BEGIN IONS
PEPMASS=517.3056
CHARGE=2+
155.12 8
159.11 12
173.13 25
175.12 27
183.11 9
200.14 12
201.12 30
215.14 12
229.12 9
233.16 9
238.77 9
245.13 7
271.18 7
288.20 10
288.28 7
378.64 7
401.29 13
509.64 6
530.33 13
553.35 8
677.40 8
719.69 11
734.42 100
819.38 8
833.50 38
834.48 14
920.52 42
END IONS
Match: LSVGFELLR
Match confidence: 0.99
Close rivals: -
Modified residues: none | Molecular formula: C48H80N12O13 | Theoretical neutral mass: 1032.5968 Da | Mass error: -0.1 ppm | Intensity explained: 70% | Protein's organism: Homo sapiens
Interpreted peaks: 734.42 is y6+; 920.52 is y8+; 833.50 is y7+; 201.12 is b2+; 175.12 is y1+; 173.13 is a2+; 530.33 is y4+; 401.29 is y3+; 288.20 is y2+; 183.11 is b2-H2O+; 677.40 is y5+; 271.18 is y2-NH3+

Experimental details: The sample was sourced from Homo sapiens. Digest: trypsin. Which instrument? Q Exactive HF. Fragment peaks have been charge-reduced to 1+ wherever their charge could be determined.